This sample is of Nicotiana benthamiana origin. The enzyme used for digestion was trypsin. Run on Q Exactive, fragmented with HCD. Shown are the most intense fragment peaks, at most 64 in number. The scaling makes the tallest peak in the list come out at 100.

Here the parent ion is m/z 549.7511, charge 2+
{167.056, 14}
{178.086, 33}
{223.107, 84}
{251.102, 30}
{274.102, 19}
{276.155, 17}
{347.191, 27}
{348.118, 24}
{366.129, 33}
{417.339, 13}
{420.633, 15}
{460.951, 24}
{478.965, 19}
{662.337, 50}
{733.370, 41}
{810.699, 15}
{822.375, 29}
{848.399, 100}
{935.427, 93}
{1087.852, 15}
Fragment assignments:
y2	276.155
y3	347.191
y6	662.337
y7	733.370
y8	848.399
y9	935.427
b2	251.102
b3	366.129
b3-18	348.118
a2	223.107
int. SDA	274.102
Peptide call: YSDALSDAQ(deam)K - almost certain, 98%
Intensity explained: 75% | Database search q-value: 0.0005 | Measured neutral mass: 1097.488 Da